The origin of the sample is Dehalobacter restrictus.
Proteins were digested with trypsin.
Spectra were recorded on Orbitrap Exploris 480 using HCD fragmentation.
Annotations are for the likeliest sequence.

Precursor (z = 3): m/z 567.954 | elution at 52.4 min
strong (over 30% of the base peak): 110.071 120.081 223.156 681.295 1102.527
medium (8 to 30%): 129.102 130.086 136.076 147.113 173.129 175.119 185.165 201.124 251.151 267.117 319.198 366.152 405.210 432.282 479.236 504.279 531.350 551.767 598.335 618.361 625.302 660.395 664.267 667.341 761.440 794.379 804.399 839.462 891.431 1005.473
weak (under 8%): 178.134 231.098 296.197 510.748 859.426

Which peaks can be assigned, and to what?
147.113,y1+
319.198,y3+
432.282,y4+
531.350,y5+
660.395,y6+
761.440,y7+
366.152,b3+
479.236,b4+
681.295,b6+
794.379,b7+
129.102,y1-H2O+
130.086,y1-NH3+
201.124,y2-NH3+
664.267,b6-NH3+
231.098,internal TE
110.071,immonium H

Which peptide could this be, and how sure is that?
NNHISDIM[Oxidation]TEVITAK
Confidence: very strong
Likely co-fragmented peptide: HISIFPNSHYVTER, 3+, precursor 567.29. Ions: y1+ 175.119, b2+ 251.151, y3+ 405.210, y4+ 504.279, b5+ 598.335, y5+ 667.341, y6+ 804.399, y7+ 891.431, y8+ 1005.473, y9+ 1102.527